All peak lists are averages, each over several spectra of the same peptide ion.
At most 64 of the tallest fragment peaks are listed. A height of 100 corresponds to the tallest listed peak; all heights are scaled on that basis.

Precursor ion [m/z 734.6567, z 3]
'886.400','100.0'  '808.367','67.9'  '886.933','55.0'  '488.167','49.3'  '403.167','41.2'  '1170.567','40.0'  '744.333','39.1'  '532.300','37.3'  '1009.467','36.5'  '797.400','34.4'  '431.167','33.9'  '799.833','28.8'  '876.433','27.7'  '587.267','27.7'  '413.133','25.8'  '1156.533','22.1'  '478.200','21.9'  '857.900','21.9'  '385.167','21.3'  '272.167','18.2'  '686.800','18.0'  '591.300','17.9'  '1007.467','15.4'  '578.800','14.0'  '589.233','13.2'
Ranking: {"C(+39.99)SSIGVQDSEFPDHQPYPR": 0.99}
Theoretical neutral mass: 2200.9484 Da; Explained intensity: 77%; Organism: Rattus norvegicus
Ions assigned: 886.400 y15++, 808.367 y13++, 488.167 b5, 403.167 a4, 744.333 y12++, 532.300 y4, 1009.467 y8, 797.400 y6, 431.167 b4, 799.833 y13-NH3++, 587.267 b6, 413.133 b4-H2O, 1156.533 y9, 478.200 int. PDHQ, 857.900 y14++, 272.167 y2, 686.800 y11++, 578.800 y9++

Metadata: The sample was prepared from Rattus norvegicus. Method used for fragmentation: CID.